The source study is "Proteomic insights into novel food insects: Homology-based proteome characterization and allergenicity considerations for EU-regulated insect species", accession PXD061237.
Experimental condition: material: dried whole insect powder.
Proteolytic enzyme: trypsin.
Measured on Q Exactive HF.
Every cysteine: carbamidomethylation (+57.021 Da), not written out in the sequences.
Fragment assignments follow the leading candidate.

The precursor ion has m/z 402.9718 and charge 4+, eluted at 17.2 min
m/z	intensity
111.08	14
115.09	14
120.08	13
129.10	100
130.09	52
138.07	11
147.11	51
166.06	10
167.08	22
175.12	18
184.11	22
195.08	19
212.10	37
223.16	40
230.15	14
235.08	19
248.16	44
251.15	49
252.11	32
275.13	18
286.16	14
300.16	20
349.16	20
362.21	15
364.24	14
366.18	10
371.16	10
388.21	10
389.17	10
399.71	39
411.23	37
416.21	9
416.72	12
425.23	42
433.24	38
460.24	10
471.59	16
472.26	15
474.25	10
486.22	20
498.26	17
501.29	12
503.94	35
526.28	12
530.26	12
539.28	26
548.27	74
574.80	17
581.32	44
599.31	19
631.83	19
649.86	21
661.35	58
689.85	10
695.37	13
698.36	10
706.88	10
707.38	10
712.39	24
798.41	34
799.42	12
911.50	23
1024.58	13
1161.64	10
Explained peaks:
- y1 +K, 147.11
- y2 +T, 248.16
- y3 +N, 362.21
- y4 +A, 433.24
- y5 +D, 548.27
- y6 +I, 661.35
- y7 +H, 798.41
- y7++, 399.71
- y8 +L, 911.50
- y9 +L, 1024.58
- y10 +H, 1161.64
- y10++, 581.32
- y11++ +H, 649.86
- y12++ +N, 706.88
- y12+++, 471.59
- y13+++ +P, 503.94
- y1-H2O, 129.10
- y1-NH3, 130.09
- y2-H2O, 230.15
- y4-NH3, 416.21
- y5-H2O, 530.26
- y12-NH3++, 698.36
- int(PN-CO), 184.11
- int(PN), 212.10
- int(HL-CO), 223.16
- int(HL), 251.15
- int(NH), 252.11
- int(HH), 275.13
- int(IDA), 300.16
- int(PNH), 349.16
- int(HLL), 364.24
- int(HID), 366.18
- int(NHH), 389.17
- int(PNHH), 486.22
- int(HHLL), 501.29
- int(PNHHL), 599.31
- int(PNHHLL), 712.39
- y12++ M+1, 707.38
Candidates:
* VPNHHLLHIDANTK: confident
Mods: none
Mass error: +3.0 ppm
Matched intensity: 72%
Bonds covered: 13 of 13
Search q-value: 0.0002
From protein: Apolipophorins (Q9U943)
Protein positions: 2339-2352
Order not shown by the fragments: none